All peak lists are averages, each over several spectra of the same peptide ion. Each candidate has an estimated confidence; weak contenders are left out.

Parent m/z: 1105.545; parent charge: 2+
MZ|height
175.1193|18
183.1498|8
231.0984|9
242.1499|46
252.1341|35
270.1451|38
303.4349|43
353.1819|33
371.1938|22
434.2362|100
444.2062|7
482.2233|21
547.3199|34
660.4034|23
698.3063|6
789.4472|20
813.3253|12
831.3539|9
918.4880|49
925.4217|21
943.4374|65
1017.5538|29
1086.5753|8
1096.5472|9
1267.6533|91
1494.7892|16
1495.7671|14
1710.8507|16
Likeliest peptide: [Acetyl]-NLTETDNLYSVEELIGTTR
Estimated confidence: firm
Other candidates: -
Chemical formula: C94H152N24O37
Calculated mass: 2209.0750 Da
Residues the ladder does not order: N1-L2, T5-D6, N7-L8, Y9-S10, G16-T18
Peak annotations: 434.2362 = y4+, 1267.6533 = y11+, 943.4374 = b8+, 918.4880 = y8+, 242.1499 = a2+, 270.1451 = b2+, 252.1341 = b2-H2O+, 547.3199 = y5+, 353.1819 = b3-H2O+, 1017.5538 = y9+, 660.4034 = y6+, 371.1938 = b3+, 482.2233 = b4-H2O+, 925.4217 = b8-H2O+, 789.4472 = y7+, 175.1193 = y1+, 1710.8507 = y15+, 1494.7892 = y13+, 813.3253 = b7-NH3+, 231.0984 = int TE, 1096.5472 = precursor-H2O++, 1086.5753 = y10-H2O+, 444.2062 = int TDNL, 698.3063 = b6-H2O+

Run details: Sample: Escherichia coli. Fragmentation by HCD.